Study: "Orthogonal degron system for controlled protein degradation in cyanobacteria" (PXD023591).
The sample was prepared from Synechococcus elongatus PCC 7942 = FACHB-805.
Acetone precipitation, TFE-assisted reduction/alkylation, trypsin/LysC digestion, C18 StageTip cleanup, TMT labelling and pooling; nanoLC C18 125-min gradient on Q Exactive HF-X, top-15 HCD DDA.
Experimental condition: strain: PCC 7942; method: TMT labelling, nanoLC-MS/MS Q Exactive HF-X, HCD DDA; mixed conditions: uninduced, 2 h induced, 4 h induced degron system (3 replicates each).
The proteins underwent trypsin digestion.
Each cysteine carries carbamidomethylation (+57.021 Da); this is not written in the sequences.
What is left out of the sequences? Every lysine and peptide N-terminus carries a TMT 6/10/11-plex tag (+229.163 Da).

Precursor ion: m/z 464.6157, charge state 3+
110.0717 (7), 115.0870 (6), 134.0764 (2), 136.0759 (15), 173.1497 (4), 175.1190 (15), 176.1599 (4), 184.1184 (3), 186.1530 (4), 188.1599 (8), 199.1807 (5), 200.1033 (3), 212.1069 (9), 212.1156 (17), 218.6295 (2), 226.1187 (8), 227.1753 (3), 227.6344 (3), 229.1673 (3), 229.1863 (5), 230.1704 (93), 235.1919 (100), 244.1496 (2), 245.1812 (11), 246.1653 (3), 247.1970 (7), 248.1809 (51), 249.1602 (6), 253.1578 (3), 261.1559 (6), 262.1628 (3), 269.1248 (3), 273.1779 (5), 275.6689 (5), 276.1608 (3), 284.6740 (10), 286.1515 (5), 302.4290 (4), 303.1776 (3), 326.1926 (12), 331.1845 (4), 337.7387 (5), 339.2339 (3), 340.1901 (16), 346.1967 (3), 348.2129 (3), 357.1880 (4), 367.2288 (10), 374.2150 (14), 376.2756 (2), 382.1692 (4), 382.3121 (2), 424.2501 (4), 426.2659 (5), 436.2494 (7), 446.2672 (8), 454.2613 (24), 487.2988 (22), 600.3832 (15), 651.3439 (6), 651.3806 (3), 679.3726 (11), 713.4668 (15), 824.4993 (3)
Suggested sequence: HSPQLLLAQR (confidence 0.99)
Modified residues: only the fixed ones | Chemical formula: C59[13C]4H107N18[15N]O16 | Monoisotopic mass: 1390.8248 Da | Explained intensity: 44% | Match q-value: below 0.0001 | Neutral mass: 1390.825 Da
Matched peaks:
110.0717,imm(H)
175.1190,y1
184.1184,b1 2+
218.6295,b2-H2O 2+
227.6344,b2 2+
230.1704,tag ion
276.1608,b3 2+
286.1515,y2-NH3
303.1776,y2
331.1845,b4-H2O 2+
339.2339,a1
340.1901,b4 2+
357.1880,y3-NH3
367.2288,b1
374.2150,y3
426.2659,a2
436.2494,b2-H2O
454.2613,b2
487.2988,y4
600.3832,y5
651.3806,a4
679.3726,b4
713.4668,y6
824.4993,y7-NH3